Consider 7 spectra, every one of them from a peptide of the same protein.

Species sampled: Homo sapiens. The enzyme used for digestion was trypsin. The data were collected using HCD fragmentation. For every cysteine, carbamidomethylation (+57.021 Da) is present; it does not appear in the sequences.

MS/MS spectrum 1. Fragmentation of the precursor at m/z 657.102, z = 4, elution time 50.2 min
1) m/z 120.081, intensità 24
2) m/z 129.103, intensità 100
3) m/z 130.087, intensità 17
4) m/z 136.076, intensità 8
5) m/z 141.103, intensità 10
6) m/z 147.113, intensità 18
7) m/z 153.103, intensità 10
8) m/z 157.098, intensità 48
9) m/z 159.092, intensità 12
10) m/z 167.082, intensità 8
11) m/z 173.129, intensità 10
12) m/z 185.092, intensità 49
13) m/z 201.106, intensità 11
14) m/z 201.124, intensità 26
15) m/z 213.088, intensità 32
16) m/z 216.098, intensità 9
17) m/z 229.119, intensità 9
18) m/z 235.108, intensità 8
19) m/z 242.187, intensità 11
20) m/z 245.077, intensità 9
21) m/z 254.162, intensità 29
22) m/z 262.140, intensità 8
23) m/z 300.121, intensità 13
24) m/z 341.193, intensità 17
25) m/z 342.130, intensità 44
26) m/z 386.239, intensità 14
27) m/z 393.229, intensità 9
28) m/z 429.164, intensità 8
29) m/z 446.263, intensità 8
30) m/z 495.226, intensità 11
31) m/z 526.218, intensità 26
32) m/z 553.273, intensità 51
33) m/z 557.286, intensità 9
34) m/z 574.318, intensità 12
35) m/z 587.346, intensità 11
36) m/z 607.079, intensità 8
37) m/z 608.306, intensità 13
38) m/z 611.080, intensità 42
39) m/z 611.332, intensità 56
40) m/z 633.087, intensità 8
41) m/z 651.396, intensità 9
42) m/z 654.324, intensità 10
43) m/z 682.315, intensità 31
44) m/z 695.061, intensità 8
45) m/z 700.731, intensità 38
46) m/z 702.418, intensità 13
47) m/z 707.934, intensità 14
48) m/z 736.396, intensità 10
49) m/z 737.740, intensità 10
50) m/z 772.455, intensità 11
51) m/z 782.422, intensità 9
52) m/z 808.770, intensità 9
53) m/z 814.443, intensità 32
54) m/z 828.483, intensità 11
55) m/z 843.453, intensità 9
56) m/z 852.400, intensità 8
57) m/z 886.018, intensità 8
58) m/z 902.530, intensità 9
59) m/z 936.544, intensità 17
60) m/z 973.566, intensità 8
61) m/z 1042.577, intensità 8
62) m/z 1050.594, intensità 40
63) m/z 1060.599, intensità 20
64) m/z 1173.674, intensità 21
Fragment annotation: y1-H2O 129.103, y1-NH3 130.087, y1 147.113, a2 157.098, b2-H2O 167.082, b2 185.092, y2 262.140, internal SPD 300.121, internal PDE 342.130, internal SPDE 429.164, y4 446.263, b5 526.218, y5-NH3 557.286, y5 574.318, y11++ 587.346, y22++++ 611.080, y22++++ isotope 611.332, y12++ 651.396, y19+++ 700.731, y6 702.418, y13++ 707.934, y14++ 772.455, y22+++ 814.443, y23+++ 843.453, y16++ 886.018, y8 902.530, y17++ 936.544, y9 973.566, y10-H2O 1042.577, y19++ 1050.594, y10 1060.599, y11 1173.674
Best candidate: PSPDEPMTNLELKISASLKQALDK [confident]

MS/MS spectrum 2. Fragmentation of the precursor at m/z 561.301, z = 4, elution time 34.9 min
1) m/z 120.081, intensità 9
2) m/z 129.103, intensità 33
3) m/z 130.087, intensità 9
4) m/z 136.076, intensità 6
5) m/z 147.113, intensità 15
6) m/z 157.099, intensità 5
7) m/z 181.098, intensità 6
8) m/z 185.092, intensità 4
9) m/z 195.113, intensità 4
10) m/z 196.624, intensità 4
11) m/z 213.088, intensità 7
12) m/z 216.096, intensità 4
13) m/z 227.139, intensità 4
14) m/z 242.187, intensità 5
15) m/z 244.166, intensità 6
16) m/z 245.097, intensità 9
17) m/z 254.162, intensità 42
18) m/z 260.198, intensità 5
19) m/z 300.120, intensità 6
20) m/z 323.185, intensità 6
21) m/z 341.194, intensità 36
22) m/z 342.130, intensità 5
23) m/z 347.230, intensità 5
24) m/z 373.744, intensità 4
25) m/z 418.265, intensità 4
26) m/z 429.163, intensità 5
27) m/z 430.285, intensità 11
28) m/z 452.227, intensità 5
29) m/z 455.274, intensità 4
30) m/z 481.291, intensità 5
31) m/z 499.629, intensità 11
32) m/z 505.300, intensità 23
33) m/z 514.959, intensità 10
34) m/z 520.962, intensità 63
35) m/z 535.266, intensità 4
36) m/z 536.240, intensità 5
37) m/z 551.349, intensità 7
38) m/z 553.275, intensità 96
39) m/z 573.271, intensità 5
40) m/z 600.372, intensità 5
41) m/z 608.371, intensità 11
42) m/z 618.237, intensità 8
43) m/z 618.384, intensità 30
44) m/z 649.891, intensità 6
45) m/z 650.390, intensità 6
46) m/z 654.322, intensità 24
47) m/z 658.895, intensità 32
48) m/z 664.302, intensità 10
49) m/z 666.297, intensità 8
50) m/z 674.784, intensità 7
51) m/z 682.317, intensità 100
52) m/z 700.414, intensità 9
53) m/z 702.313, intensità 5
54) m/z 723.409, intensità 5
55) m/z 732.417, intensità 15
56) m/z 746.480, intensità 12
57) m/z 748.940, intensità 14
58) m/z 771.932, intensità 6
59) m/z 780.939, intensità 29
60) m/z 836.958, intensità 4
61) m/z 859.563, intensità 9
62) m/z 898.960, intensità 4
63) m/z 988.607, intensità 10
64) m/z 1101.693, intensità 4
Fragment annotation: y1-H2O 129.103, y1-NH3 130.087, y1 147.113, internal PS-CO 157.099, internal PS 185.092, internal PD 213.088, y2-H2O 242.187, internal PM[Oxidation] 245.097, b2 254.162, y2 260.198, internal SPD 300.120, b3-H2O 323.185, b3 341.194, internal PDE 342.130, y3 347.230, y7++ 373.744, y4 418.265, internal SPDE 429.163, y8++ 430.285, y5 505.300, y14+++ 520.962, b5-H2O 535.266, y10++ 551.349, b5 553.275, internal PM[Oxidation]TNL 573.271, y6-H2O 600.372, y11++ 608.371, y6 618.384, y12-H2O++ 649.891, y12-H2O++ isotope 650.390, a6 654.322, y12++ 658.895, b6-H2O 664.302, b6 682.317, y13-CH4SO++ 700.414, internal PM[Oxidation]TNLE 702.313, y13-H2O++ 723.409, y13++ 732.417, y7 746.480, y14-CH4SO++ 748.940, y14-H2O++ 771.932, y14++ 780.939, y8 859.563, y9 988.607, y10 1101.693
Best candidate: RPSPDEPM[Oxidation]TNLELKISASLK [confident]

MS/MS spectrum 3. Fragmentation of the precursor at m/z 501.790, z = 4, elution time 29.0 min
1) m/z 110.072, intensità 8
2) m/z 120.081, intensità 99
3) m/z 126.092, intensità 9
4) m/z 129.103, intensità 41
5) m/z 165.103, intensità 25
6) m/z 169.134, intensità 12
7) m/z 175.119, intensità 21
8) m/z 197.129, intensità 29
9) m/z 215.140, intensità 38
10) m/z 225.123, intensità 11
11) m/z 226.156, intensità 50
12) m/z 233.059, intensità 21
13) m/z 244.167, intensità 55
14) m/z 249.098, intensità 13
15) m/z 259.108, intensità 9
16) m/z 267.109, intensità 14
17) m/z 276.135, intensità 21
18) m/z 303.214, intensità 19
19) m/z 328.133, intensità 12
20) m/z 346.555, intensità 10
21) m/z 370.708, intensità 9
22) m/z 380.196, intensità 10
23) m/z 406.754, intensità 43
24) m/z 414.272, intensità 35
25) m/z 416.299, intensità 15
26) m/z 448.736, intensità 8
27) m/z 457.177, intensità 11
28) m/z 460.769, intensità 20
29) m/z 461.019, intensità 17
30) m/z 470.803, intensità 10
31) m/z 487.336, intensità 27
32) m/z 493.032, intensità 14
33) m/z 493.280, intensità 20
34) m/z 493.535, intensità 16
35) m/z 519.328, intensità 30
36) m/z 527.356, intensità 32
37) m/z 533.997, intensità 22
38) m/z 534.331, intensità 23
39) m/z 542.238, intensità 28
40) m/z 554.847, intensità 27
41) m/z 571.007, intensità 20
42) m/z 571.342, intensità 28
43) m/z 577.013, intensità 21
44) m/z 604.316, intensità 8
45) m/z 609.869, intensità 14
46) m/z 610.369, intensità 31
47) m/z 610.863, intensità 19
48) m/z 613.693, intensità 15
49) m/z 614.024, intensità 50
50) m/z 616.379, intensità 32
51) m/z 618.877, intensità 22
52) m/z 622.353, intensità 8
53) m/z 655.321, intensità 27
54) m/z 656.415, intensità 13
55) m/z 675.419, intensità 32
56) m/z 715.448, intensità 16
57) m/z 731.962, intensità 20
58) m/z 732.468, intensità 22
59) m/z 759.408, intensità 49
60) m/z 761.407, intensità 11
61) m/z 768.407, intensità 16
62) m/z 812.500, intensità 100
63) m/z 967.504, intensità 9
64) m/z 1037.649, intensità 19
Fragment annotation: imm(H) 110.072, imm(F) 120.081, internal PV-CO 169.134, y1 175.119, internal PV 197.129, internal PK 226.156, internal EH-H2O 249.098, b2-NH3 259.108, internal EH 267.109, b2 276.135, y2 303.214, y9+++ 346.555, internal EHI 380.196, y7++ 406.754, y3 416.299, b7++ 448.736, y8++ 470.803, y4 487.336, internal EHII 493.280, y9++ 519.328, y14+++ 533.997, y14+++ isotope 534.331, b4 542.238, y10++ 554.847, y15+++ 577.013, y11-H2O++ 609.869, y11-NH3++ 610.369, y5 616.379, y11++ 618.877, internal PKPVEA 622.353, b5 655.321, y12++ 675.419, y6 715.448, y13++ 731.962, y13++ isotope 732.468, b13++ 759.408, b6 768.407, y7 812.500, b8 967.504, y9 1037.649
Best candidate: FQEHIIQAPKPVEAIKR [confident]

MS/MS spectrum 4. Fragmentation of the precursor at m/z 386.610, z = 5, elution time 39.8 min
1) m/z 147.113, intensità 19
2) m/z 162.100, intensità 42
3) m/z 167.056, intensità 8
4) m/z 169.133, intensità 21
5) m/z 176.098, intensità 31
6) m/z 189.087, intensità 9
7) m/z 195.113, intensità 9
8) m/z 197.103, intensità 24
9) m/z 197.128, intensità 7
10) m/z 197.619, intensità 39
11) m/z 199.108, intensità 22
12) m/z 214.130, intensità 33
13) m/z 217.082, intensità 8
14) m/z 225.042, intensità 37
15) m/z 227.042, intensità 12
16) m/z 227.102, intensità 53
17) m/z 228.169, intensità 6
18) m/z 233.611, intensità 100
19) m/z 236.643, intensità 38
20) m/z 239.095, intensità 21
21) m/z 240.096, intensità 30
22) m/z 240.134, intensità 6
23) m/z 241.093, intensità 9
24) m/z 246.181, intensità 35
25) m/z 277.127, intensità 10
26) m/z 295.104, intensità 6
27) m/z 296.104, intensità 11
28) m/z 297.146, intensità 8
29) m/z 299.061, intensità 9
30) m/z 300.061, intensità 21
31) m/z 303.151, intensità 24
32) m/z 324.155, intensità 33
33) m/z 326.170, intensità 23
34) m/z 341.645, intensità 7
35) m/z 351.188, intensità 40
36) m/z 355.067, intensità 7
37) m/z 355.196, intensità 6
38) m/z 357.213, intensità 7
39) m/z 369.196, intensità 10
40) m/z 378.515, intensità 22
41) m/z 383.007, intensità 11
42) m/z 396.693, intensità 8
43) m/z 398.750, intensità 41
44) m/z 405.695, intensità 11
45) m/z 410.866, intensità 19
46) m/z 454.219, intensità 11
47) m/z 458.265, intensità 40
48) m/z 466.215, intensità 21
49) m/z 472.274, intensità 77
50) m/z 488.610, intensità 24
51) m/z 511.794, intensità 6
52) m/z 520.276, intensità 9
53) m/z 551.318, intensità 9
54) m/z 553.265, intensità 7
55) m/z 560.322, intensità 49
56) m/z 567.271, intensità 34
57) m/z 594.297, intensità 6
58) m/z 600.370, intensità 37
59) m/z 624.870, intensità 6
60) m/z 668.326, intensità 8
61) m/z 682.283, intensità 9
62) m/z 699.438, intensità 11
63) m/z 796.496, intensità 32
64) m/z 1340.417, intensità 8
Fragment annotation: y1 147.113, internal PV-CO 169.133, b3++ 176.098, internal SE-CO 189.087, internal PP 195.113, b2-NH3 197.103, internal PV 197.128, internal PE-CO 199.108, b2 214.130, internal SE 217.082, internal PE 227.102, y2-H2O 228.169, b4++ 233.611, y4++ 236.643, y2 246.181, b5++ 277.127, b8+++ 303.151, internal PPE 324.155, internal EPV 326.170, b6++ 341.645, b3 351.188, internal EKP 355.196, y3-H2O 357.213, b10+++ 378.515, p-H2O^5 383.007, b7-H2O++ 396.693, y7++ 398.750, b7++ 405.695, b11+++ 410.866, b8++ 454.219, b4 466.215, y4 472.274, y13+++ 488.610, y9++ 511.794, internal PPEPV 520.276, y10-H2O++ 551.318, y10++ 560.322, b10++ 567.271, y5 600.370, b6 682.283, y6 699.438, y7 796.496
Best candidate: GRHN[Deamidated]SEKPPEPVKPEVK [confident]

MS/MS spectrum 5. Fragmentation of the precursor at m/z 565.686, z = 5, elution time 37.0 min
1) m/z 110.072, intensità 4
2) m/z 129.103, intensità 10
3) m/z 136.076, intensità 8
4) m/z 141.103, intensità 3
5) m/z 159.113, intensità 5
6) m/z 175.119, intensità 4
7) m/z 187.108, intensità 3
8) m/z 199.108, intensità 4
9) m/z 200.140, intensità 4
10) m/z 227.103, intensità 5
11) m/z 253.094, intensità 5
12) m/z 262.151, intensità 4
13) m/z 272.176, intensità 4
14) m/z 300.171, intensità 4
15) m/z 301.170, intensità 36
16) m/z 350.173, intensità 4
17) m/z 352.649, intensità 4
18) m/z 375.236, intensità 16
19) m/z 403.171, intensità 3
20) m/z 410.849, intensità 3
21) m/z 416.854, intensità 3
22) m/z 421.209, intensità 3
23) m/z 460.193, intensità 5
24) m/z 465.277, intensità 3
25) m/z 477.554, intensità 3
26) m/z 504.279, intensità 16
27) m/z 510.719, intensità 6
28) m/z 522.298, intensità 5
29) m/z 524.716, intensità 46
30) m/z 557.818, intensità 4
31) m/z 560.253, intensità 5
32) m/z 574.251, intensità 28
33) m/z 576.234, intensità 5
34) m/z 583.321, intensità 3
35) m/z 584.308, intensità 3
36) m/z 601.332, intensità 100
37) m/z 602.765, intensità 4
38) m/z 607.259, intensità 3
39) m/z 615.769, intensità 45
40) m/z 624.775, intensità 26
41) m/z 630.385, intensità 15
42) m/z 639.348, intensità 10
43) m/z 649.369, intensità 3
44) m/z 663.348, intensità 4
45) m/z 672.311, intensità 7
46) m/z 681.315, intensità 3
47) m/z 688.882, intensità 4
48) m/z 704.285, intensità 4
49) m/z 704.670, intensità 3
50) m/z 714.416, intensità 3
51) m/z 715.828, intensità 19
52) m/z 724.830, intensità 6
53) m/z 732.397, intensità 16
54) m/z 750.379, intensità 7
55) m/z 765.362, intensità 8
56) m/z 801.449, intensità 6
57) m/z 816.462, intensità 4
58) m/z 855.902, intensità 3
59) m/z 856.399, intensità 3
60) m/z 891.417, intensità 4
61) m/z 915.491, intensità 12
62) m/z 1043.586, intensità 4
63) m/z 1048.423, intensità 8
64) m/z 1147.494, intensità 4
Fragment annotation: imm(H) 110.072, imm(Y) 136.076, internal SV-CO 159.113, y1 175.119, internal SV 187.108, internal PE-CO 199.108, internal AK 200.140, internal PE 227.103, b2 253.094, y2 262.151, y5++ 301.170, internal SVY 350.173, b5++ 352.649, y3 375.236, b6++ 403.171, b11+++ 416.854, internal SVYA 421.209, b8++ 460.193, y4 504.279, y9++ 522.298, b9++ 524.716, y10++ 557.818, b10++ 574.251, b4 576.234, y5-H2O 583.321, y5-NH3 584.308, y5 601.332, b11-H2O++ 615.769, b11++ 624.775, y11++ 639.348, b12-H2O++ 672.311, b12++ 681.315, y12++ 688.882, b5 704.285, y6 714.416, b13-H2O++ 715.828, b13++ 724.830, y13++ 732.397, b14-H2O++ 765.362, y7 801.449, b15++ 855.902, b15++ isotope 856.399, b16++ 891.417, y8 915.491, y9 1043.586, b9 1048.423, b10 1147.494
Best candidate: HDWHQTGGEVTISVYAKNSLPELSR [confident]

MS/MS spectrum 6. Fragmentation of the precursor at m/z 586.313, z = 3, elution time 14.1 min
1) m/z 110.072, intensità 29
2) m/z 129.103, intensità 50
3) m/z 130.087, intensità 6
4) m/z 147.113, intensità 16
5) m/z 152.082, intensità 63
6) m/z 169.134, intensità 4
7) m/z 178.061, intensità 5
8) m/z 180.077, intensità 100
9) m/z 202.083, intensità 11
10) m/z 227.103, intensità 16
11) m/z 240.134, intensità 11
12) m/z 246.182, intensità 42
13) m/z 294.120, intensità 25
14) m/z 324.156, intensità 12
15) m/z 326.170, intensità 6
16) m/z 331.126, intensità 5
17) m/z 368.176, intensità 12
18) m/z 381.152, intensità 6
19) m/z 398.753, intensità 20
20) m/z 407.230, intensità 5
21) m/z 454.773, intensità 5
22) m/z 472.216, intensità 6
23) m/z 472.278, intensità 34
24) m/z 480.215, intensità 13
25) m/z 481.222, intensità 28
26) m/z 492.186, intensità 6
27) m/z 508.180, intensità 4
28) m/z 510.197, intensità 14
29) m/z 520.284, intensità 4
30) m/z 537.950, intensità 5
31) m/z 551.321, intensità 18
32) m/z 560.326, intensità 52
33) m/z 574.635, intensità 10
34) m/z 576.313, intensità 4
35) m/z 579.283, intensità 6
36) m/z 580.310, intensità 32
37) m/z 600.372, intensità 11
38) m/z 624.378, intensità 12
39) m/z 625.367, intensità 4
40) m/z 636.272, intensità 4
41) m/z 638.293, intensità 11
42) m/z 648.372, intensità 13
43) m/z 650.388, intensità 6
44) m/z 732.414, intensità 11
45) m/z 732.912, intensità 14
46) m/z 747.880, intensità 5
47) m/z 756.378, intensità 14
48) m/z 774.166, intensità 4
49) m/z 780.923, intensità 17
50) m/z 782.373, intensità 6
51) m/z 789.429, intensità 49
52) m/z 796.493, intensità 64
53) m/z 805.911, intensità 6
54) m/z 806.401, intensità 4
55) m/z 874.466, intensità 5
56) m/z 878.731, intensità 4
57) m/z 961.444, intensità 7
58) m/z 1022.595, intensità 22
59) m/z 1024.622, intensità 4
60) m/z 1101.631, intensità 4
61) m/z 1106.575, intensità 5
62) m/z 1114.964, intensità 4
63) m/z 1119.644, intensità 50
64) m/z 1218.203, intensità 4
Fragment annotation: imm(H) 110.072, y1-H2O 129.103, y1-NH3 130.087, y1 147.113, a1 152.082, b1 180.077, internal NS 202.083, internal PE 227.103, y2 246.182, b2 294.120, internal PPE 324.156, internal EPV 326.170, internal NSE 331.126, b6++ 368.176, b3 381.152, y7++ 398.753, b8-H2O++ 472.216, y4 472.278, b8++ 481.222, b4-H2O 492.186, b4 510.197, y10-H2O++ 551.321, y10++ 560.326, b10++ 579.283, p-H2O+++ 580.310, y5 600.372, y11++ 624.378, b5 638.293, internal PPEPVK 648.372, internal PVKPEV 650.388, y13++ 732.414, y13++ isotope 732.912, b13++ 756.378, y14-NH3++ 780.923, y14++ 789.429, y7 796.493, b14++ 805.911, b8 961.444, y9 1022.595, y10-H2O 1101.631, y10 1119.644
Best candidate: [Acetyl]-HNSEKPPEPVKPEVK [confident]

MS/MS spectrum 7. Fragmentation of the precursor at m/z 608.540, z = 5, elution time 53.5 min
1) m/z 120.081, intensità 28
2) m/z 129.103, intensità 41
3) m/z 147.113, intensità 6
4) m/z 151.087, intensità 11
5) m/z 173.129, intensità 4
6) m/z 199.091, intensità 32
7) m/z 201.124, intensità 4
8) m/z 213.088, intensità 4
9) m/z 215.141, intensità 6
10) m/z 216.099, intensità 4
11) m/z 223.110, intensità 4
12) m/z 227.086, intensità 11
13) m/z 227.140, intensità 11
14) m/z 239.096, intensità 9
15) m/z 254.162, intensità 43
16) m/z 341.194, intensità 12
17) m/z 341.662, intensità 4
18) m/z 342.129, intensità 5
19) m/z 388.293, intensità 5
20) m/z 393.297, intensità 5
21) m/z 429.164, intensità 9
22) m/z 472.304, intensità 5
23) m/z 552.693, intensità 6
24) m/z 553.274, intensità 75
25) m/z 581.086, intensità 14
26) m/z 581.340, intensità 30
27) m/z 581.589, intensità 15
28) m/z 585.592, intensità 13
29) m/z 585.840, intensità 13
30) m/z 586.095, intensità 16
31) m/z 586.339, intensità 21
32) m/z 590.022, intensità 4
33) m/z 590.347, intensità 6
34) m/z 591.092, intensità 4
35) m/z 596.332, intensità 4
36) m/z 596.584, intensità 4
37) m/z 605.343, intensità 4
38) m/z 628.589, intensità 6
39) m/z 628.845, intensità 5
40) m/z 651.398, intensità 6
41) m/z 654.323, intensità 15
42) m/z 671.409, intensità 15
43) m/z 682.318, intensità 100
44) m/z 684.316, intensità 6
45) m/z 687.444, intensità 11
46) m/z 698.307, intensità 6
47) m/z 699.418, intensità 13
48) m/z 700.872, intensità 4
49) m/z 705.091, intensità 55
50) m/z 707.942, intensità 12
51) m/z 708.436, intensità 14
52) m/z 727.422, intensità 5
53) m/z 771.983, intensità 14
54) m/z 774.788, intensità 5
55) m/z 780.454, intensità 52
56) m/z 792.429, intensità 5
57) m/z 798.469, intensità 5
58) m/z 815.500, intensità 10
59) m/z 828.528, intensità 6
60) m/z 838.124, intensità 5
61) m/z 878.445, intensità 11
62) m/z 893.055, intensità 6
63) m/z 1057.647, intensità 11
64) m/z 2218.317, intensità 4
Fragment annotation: y1-H2O 129.103, y1 147.113, internal IS-CO 173.129, internal IS 201.124, internal PD 213.088, internal TN 216.099, b2 254.162, b3 341.194, b6++ 341.662, internal PDE 342.129, y3 388.293, internal SPDE 429.164, y8++ 472.304, y15+++ 552.693, b5 553.274, y12++ 651.398, a6 654.323, y18+++ 671.409, b6 682.318, y6 687.444, y13-NH3++ 699.418, y19+++ 705.091, y13++ 707.942, y14++ 771.983, y7-NH3 798.469, y7 815.500, y15++ 828.528, y16++ 893.055
Best candidate: RPSPDEPM[Oxidation]TNLELKISASLKQALDKLK [confident]

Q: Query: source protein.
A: Cysteine and histidine-rich domain-containing protein 1 (CHORDC1, Q9UHD1).

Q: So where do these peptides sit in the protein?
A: GRHNSEKPPEPVKPEVK (62-78), HNSEKPPEPVKPEVK (64-78), FQEHIIQAPKPVEAIKR (92-108), RPSPDEPMTNLELKISASLK (108-127), RPSPDEPMTNLELKISASLKQALDKLK (108-134), PSPDEPMTNLELKISASLKQALDK (109-132), HDWHQTGGEVTISVYAKNSLPELSR (232-256).

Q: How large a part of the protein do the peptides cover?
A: The protein has 332 residues and they cover 85 of them (26%).